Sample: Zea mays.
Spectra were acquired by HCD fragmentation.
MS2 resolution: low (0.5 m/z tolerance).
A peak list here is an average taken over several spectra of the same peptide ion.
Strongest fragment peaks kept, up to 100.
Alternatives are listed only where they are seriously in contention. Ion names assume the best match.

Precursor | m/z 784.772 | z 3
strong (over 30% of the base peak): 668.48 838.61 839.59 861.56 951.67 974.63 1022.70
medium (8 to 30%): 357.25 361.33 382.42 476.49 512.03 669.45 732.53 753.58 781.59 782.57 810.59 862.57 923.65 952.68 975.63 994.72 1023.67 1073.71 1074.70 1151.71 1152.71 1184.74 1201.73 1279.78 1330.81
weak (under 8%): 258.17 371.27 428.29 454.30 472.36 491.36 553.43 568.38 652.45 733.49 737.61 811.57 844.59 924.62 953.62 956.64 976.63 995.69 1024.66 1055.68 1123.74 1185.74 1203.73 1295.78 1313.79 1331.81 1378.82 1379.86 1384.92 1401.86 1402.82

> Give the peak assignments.
361.33 -> y3, 732.53 -> y6, 861.56 -> y7, 974.63 -> y8, 1073.71 -> y9, 1201.73 -> y10, 1330.81 -> y11, 1401.86 -> y12, 357.25 -> b3, 668.48 -> b6, 781.59 -> b7, 838.61 -> b8, 951.67 -> b9, 476.49 -> b9++, 1022.70 -> b10, 512.03 -> b10++, 1151.71 -> b11, 1279.78 -> b12, 1378.82 -> b13, 472.36 -> y4-H2O, 844.59 -> y7-NH3, 956.64 -> y8-H2O, 1055.68 -> y9-H2O, 1184.74 -> y10-NH3, 1313.79 -> y11-NH3, 382.42 -> b7-H2O++, 737.61 -> b14-H2O++, 753.58 -> a7, 810.59 -> a8, 994.72 -> a10, 669.45 -> b6 13C, 733.49 -> y6 13C, 782.57 -> b7 13C, 839.59 -> b8 13C, 862.57 -> y7 13C, 952.68 -> b9 13C, 975.63 -> y8 13C, 1023.67 -> b10 13C, 1074.70 -> y9 13C, 1152.71 -> b11 13C, 1185.74 -> y10-NH3 13C, 1331.81 -> y11 13C, 1379.86 -> b13 13C, 1402.82 -> y12 13C

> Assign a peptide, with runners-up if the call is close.
RAELPTIGLAEQVIEELETLK (firm)

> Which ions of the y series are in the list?
y3, y6, y7, y8, y9, y10, y11 and y12.